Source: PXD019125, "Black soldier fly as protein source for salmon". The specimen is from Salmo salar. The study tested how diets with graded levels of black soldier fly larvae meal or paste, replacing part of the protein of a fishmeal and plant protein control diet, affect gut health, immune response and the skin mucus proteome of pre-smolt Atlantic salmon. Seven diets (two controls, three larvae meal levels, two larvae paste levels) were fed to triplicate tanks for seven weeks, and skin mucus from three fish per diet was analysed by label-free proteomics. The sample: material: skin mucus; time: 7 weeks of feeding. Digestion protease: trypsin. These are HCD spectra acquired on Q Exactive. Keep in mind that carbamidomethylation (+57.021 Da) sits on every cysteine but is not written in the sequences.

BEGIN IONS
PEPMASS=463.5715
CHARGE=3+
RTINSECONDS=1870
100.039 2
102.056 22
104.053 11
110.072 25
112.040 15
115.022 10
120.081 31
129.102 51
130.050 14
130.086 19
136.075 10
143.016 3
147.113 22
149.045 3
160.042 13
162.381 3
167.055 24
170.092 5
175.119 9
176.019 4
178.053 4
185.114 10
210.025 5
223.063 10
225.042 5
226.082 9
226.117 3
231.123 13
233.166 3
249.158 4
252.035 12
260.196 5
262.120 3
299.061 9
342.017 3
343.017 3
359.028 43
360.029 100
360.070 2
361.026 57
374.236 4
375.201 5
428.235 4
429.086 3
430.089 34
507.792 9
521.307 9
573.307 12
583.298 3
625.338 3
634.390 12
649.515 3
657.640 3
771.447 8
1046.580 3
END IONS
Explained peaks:
y1	147.11
y2	260.20
y3	374.24
y4	521.31
y5	634.39
y6	771.45
y8^2	507.79
y9^2	573.31
b1	130.05
y1-18	129.10
y1-17	130.09
b2-18	226.08
a1	102.06
internal LFN	375.20
M immonium	104.05
H immonium	110.07
F immonium	120.08
Proposed peptides:
1. (+42.01)-SNMDKHLFNLK (confident, 99%)
Calculated mass: 1387.6918 Da; Matched intensity: 37%; Bond coverage: 9 of 10; Protein: Charged multivesicular body protein 1b (CHM1B, B9ELN5); Position in protein: 2-12; Organism: Salmo salar; Residues the ladder does not order: D4-K5